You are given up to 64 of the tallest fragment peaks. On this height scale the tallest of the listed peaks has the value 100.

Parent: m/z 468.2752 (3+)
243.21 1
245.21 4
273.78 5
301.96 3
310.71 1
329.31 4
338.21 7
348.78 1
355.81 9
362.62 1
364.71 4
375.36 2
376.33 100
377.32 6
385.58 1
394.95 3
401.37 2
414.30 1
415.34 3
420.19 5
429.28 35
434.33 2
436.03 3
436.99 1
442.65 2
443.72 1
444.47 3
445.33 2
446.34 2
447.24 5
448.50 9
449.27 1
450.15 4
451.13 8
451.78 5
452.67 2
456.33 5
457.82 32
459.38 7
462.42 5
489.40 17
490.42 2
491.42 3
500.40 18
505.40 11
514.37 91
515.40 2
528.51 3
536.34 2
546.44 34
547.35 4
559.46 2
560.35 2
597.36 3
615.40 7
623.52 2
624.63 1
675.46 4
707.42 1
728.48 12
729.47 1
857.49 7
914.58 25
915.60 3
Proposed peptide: RDELTLEGIK(tmt) - secure, 99%
Elemental formula: C58[13C]4H108N15[15N]O20; Error: +0.5 ppm; Measured neutral mass: 1401.804 Da
Matched peaks: {"376.33": "y1", "514.37": "b4 or b9++", "429.28": "b7++", "546.44": "y3", "457.82": "b8++", "914.58": "b8", "489.40": "y2", "728.48": "b6", "505.40": "b9-H2O++", "355.81": "b6-H2O++", "615.40": "b5", "857.49": "b7", "377.32": "y1 13C", "273.78": "y3++", "245.21": "y2++", "675.46": "y4", "547.35": "y3 13C", "394.95": "y5++", "597.36": "b5-H2O", "915.60": "b8 13C", "490.42": "y2 13C", "729.47": "b6 13C"}

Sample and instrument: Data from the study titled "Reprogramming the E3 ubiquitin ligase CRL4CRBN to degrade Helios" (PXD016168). Sample source (organism): Homo sapiens. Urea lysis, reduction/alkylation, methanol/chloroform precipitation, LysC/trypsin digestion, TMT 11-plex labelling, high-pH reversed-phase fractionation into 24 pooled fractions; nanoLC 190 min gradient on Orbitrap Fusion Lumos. Conditions of this sample: run type: fraction series; strain: Jurkat; material: cells; health: T-cell acute lymphoblastic leukemia cell line; time: 4 hours; tmt channels: vehicle (DMSO) x3, ALV1 1 µM, ALV2 1 µM; fraction: 22. Proteolysis: trypsin. How were the spectra acquired? On Orbitrap Fusion Lumos, using CID. Fragment m/z values are accurate only to about 0.5.